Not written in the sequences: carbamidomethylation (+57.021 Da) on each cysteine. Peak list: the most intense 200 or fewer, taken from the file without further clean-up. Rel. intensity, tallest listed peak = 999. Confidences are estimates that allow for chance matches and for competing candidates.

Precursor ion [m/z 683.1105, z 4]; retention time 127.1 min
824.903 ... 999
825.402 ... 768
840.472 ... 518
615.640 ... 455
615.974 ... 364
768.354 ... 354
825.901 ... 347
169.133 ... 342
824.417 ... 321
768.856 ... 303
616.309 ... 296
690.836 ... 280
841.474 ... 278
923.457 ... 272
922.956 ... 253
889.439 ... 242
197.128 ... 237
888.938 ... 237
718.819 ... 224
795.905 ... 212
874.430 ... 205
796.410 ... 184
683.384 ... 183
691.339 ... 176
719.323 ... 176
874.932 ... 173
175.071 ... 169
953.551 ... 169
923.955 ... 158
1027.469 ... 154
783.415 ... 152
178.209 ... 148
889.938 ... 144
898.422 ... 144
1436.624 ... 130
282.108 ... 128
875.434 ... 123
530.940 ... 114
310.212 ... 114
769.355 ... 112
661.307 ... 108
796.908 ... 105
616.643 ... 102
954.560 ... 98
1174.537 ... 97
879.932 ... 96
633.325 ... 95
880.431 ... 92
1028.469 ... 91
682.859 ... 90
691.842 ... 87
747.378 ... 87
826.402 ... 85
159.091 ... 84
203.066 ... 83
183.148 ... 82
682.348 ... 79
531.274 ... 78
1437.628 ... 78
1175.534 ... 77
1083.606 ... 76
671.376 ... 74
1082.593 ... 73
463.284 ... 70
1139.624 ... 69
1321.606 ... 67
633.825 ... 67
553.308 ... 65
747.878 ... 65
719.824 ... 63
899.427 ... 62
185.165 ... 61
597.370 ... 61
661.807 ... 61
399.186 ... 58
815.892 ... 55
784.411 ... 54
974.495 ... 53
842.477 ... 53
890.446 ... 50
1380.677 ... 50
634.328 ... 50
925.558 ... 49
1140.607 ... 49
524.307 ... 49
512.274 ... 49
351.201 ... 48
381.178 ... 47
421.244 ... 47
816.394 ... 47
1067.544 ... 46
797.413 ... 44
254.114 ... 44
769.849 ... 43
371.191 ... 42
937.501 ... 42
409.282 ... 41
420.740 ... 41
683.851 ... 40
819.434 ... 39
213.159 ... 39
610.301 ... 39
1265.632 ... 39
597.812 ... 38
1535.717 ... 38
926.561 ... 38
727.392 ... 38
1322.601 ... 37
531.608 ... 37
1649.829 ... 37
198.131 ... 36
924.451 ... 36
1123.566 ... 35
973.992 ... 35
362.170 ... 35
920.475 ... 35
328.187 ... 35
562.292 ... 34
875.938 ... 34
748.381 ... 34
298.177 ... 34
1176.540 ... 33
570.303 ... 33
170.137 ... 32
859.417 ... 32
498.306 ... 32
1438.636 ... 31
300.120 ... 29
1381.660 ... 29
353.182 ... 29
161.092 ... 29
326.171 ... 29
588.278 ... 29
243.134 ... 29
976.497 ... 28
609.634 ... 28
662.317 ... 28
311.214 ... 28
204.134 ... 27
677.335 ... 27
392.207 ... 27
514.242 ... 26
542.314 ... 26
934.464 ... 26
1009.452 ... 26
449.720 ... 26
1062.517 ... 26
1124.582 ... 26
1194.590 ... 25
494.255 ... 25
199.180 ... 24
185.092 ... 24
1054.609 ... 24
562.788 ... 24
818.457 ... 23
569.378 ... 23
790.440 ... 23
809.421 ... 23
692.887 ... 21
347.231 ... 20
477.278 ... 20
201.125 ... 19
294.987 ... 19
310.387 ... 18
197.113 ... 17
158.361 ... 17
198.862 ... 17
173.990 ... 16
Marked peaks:
ion	m/z
b7	840.472
y15++	824.417
y12++	690.836
b7 13C	841.474
y16++ 13C	889.439
y16++	888.938
y14++	795.905
y14++ 13C	796.410
y12++ 13C	691.339
b8	953.551
y16++ 13C2	889.938
y14+++	530.940
y14++ 13C2	796.908
b8 13C	954.560
y16-H2O++	879.932
y11++	633.325
y16-H2O++ 13C	880.431
y12++ 13C2	691.842
y13++	747.378
Imm-W	159.091
y14+++ 13C	531.274
b9 13C	1083.606
b9	1082.593
b10	1139.624
y11++ 13C	633.825
y13++ 13C	747.878
b5	597.370
y18++ 13C	974.495
b7 13C2	842.477
y16++ 13C3	890.446
y12	1380.677
y11++ 13C2	634.328
a8	925.558
y14++ 13C3	797.413
IDAA internal	371.191
b7++	420.740
y11	1265.632
y10++	597.812
a8 13C	926.561
y14+++ 13C2	531.608
y9	1123.566
y18++	973.992
y9++	562.292
y13++ 13C2	748.381
b4	498.306
y8+++	326.171
y8	976.497
y2	204.134
a2	199.180
a9	1054.609
a5	569.378
b8++	477.278
Rank 1: LIRDVWGIEGPIDAAFTRINCQGK
Estimated probability: 99%
Not ruled out: none
PTMs: only the fixed ones
Elemental formula: C121H193N35O35S
Monoisotopic mass: 2728.4119 Da
Precursor mass error: +0.4 ppm
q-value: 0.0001
Precursor neutral mass: 2728.413 Da
Residues the ladder does not order: L1-D4, T17-Q22, G23-K24
Probable second peptide in the scan: DSPVLVDFFEDTESYRK/3 at m/z 682.99, with b2 203.066, b3 300.120, b4 399.186, b5 512.274, y4 553.308, y5 682.348, y7 898.422, y8 1027.469, y9 1174.537, y10 1321.606, y11 1436.624

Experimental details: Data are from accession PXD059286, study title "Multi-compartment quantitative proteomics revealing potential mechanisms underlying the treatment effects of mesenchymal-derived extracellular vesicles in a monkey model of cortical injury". The biological source of the sample is Macaca mulatta. Aged female rhesus monkeys received a cortical injury to the hand area of primary motor cortex and were given intravenous vehicle (PBS) or mesenchymal stromal cell-derived extracellular vesicles; brain tissue, CSF and plasma proteomes were profiled over time. These runs are depleted plasma collected 14 days after injury, before the second infusion, from six monkeys. Conditions of this sample: material: depleted plasma; health: cortical injury of primary motor cortex; time: 14 days after injury (before second infusion). Protein digestion was performed with trypsin. Recorded with HCD fragmentation (instrument: Orbitrap Fusion Lumos).